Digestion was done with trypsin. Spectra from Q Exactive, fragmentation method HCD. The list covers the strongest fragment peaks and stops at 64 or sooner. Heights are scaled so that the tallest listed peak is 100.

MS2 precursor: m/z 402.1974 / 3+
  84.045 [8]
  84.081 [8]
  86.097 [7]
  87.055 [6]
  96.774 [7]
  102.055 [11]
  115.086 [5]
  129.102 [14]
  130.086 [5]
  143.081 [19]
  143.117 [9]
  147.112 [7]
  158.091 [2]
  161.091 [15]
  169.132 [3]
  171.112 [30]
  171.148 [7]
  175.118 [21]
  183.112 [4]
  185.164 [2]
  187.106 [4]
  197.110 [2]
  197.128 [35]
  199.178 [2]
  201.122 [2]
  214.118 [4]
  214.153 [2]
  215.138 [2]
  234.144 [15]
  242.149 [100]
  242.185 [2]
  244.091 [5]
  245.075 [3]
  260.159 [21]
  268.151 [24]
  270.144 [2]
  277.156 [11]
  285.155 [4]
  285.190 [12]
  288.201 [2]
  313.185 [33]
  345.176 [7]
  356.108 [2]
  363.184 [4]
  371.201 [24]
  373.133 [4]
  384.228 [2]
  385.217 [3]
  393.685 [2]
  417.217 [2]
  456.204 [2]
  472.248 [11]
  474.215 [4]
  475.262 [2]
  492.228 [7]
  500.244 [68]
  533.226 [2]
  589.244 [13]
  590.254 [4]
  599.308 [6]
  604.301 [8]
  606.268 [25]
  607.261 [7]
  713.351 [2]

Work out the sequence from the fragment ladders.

Precursor m/z 402.1974, charge 3+, neutral mass 1203.570 Da.

Here is the y series, read from the C-terminus and starting from water plus a proton (19.018):
y1 147.112: +128.094 = K
y2 234.144: +87.032 = S
y3 363.184: +129.040 = E
y4 492.228: +129.044 = E
y5 606.268: +114.040 = N
From the end of the y ladder to the whole peptide (MH+): 598.31 = an unassigned stretch

b-ion ladder, read starting at the N-terminus, from a single proton (1.007):
b? 371.201: +370.194 = an unassigned stretch
b? 500.244: +129.043 = E
b? 599.308: +99.064 = V
b? 713.351: +114.043 = N

These steps get as far as [gap 370.194]EVNEESK, leaving the gaps open.

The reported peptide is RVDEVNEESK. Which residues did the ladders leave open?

The gap of 370.194 is RVD, calculated 370.196.
Peptide mass: 1203.573 Da (calculated).

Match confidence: 99%
Ion assignments: 84.045 -> E-H2O immonium, 84.081 -> K-NH3 immonium, 87.055 -> N immonium, 102.055 -> E immonium, 129.102 -> y(1)-H2O, 130.086 -> y(1)-NH3, 147.112 -> y(1), 234.144 -> y(2), 345.176 -> y(3)-H2O, 363.184 -> y(3), 371.201 -> b(3), 373.133 -> internal-NEE, 472.248 -> a(4), 474.215 -> y(4)-H2O, 492.228 -> y(4), 500.244 -> b(4), 589.244 -> y(5)-NH3, 599.308 -> b(5), 606.268 -> y(5), 713.351 -> b(6)